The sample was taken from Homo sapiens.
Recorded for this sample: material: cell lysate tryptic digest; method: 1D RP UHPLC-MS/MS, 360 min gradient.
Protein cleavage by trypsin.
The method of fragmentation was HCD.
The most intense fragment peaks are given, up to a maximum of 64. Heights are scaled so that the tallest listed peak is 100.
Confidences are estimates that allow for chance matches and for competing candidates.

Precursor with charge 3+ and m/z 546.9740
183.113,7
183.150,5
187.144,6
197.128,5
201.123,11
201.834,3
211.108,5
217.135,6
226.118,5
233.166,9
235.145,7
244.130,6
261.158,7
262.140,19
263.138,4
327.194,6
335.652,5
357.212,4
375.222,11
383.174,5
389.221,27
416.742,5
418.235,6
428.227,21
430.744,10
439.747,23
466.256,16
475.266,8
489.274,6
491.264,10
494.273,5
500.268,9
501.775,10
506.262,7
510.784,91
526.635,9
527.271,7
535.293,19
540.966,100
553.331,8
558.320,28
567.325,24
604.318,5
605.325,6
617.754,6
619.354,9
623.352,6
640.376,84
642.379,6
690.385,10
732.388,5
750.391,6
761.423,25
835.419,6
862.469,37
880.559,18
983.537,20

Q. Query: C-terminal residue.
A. The residue is lysine (K).

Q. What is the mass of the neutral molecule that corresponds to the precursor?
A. 1637.900 Da, i.e. (m/z − 1.00728) × 3.

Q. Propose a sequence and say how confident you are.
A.
  (carb)-RLDLVHTAALMLDK (high, 99%)

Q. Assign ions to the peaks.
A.
  262.140 y2 +DK
  375.222 y3 +L
  506.262 y4 +M
  619.354 y5 +L
  690.385 y6 +A
  761.423 y7 +A
  862.469 y8 +T
  500.268 y9^2+ +H
  428.227 b3 +(carb)-RLD
  640.376 b5 +LV
  389.221 b6^2+ +H
  439.747 b7^2+ +T
  475.266 b8^2+ +A
  510.784 b9^2+ +A
  567.325 b10^2+ +L
  244.130 y2-18
  357.212 y3-18
  491.264 y9-18^2+
  623.352 b5-17
  430.744 b7-18^2+
  466.256 b8-18^2+
  501.775 b9-18^2+
  558.320 b10-18^2+
  540.966 parent-18^3+